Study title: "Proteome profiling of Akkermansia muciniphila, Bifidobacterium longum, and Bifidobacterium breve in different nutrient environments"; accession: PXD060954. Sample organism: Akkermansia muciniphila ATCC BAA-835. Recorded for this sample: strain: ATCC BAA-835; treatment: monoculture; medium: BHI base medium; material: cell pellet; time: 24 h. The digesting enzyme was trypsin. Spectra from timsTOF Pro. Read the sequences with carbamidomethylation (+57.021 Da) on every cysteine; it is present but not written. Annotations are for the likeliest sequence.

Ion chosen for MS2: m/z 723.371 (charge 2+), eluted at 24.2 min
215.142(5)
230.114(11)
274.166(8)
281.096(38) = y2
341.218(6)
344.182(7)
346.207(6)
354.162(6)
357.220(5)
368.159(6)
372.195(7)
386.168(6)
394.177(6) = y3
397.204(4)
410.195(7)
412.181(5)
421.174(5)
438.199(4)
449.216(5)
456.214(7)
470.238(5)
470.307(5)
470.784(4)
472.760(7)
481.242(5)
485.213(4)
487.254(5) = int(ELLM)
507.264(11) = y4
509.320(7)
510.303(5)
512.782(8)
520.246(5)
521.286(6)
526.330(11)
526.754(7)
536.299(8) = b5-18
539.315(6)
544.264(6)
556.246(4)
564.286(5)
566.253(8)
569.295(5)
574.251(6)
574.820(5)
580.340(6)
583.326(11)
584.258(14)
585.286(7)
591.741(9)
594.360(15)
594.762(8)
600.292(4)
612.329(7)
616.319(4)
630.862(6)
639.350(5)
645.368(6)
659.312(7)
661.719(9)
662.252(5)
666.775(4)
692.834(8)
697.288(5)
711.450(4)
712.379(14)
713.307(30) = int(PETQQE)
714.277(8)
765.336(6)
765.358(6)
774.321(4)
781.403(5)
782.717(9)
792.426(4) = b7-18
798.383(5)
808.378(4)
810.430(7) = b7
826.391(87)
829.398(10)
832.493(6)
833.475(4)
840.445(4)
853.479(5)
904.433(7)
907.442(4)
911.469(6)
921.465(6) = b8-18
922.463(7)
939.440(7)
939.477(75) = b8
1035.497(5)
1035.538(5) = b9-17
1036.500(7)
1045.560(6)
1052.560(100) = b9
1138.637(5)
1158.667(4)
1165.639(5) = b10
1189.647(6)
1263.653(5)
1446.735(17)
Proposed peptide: LLPETQQELLMM
Est. probability: 0.60
Alternatives: anything else (0.40)
Precursor neutral mass: 1444.727 Da